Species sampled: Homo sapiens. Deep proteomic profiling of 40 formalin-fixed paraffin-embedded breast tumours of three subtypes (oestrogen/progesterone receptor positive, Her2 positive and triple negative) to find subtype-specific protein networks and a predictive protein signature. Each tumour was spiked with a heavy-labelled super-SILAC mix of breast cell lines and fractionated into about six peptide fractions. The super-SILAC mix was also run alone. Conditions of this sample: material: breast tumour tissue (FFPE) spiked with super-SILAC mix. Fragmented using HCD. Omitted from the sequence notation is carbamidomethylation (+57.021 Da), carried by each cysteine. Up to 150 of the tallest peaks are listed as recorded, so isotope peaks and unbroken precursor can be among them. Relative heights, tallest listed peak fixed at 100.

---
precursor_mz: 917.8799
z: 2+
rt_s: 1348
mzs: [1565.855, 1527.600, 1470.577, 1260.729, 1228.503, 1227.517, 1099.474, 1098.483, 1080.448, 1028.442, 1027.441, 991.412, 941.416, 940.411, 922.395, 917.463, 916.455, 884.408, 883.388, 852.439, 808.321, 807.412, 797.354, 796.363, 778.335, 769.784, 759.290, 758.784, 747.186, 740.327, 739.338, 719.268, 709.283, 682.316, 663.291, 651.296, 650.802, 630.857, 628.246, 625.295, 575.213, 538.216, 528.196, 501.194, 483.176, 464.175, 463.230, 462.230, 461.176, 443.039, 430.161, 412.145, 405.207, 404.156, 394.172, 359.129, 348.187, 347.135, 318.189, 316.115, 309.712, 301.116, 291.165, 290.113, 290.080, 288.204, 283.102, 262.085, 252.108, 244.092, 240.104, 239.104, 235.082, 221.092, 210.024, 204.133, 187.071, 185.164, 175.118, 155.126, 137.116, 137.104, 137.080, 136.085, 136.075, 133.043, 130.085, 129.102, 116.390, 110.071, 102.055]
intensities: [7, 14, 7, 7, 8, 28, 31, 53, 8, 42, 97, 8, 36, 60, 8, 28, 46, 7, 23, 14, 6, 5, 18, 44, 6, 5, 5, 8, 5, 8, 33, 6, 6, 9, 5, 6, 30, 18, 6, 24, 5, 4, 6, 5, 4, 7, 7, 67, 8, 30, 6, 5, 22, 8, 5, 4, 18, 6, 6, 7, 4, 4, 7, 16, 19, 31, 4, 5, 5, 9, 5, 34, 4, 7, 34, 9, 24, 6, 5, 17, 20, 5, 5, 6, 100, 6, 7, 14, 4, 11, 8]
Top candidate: GSYGGGEEASGSGGGYGGGSGK
Certainty: almost certain, 99%
Modified residues: none; Elemental formula: C73H107N23O33; Intensity explained: 57%; Cleavages seen: 14 of 21
Explained peaks:
136.075,imm(Y)
1027.441,y13+
462.230,y6+
940.411,y12+
1098.483,y14+
796.363,y10+
1028.442,y13+ isotope
941.416,y12+ isotope
739.338,y9+
1227.517,y15+
625.295,y7+
187.071,int. GE
883.388,y11+
405.207,y5+
348.187,y4+
290.113,b3-H2O+
129.102,y1-H2O+
204.133,y2+
244.092,int. GGE
682.316,y8+
102.055,imm(E)
922.395,y12-H2O+
404.156,b5-H2O+
461.176,b6-H2O+
316.115,int. GEE
291.165,y3+
130.085,y1-NH3+
221.092,int. YG
463.230,y6+ isotope
719.268,b8-H2O+
808.321,b9+
347.135,b4-H2O+
778.335,y10-H2O+
137.080,imm(Y) isotope
301.116,int. GGGE